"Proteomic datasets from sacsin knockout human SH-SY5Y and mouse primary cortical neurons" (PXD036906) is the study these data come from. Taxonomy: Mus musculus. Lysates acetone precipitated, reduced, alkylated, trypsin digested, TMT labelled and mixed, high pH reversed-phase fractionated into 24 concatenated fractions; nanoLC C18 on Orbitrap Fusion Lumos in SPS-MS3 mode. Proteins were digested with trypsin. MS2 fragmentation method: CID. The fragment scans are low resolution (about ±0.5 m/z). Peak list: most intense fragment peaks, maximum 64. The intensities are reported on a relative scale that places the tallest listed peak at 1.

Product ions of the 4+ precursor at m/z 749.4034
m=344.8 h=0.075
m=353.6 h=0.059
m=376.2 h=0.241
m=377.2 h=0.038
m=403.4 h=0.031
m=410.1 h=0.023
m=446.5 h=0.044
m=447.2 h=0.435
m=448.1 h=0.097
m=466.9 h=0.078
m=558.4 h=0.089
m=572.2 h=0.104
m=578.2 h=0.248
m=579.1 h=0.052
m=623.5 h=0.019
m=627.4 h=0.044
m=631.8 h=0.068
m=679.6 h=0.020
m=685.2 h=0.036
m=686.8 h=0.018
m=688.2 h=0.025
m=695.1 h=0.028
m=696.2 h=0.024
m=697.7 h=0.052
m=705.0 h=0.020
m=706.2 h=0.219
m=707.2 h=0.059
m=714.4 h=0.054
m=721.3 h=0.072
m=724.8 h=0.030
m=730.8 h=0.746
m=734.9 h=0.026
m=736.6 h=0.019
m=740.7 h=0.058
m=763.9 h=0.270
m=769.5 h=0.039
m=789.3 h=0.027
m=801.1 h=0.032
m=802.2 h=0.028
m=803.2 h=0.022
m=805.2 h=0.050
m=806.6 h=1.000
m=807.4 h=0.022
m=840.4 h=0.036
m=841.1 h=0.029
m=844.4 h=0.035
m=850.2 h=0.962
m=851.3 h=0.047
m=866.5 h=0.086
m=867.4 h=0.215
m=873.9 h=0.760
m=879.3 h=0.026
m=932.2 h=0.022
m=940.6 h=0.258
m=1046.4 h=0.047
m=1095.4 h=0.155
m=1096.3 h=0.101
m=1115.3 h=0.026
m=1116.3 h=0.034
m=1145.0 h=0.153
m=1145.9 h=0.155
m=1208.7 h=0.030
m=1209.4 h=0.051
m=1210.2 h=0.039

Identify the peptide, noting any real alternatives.
[+229.1629]-THHDVIPISC[+57.0215]LTEFPNVVQMAK[+229.1629]
ID confidence: confident, 99%

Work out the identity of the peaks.
376.2 (y1) | 377.2 (y1 M+1) | 447.2 (y2) | 448.1 (y2 M+1) | 558.4 (y8²⁺) | 572.2 (b8²⁺ or b13-H2O³⁺) | 578.2 (y3) | 579.1 (y3 M+1) | 706.2 (y4) | 707.2 (y4 M+1) | 730.8 (b17³⁺) | 763.9 (b18³⁺) | 806.6 (b19³⁺) | 850.2 (b20³⁺) | 867.4 (b13²⁺) | 873.9 (b21³⁺) | 940.6 (b14²⁺) | 1095.4 (b17²⁺) | 1145.0 (b18²⁺)

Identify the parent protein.
Rap1 GTPase-activating protein 1 (Rap1gap, A2ALS5), residues 137 to 158.

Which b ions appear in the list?
b13, b14, b17, b18, b19, b20 and b21.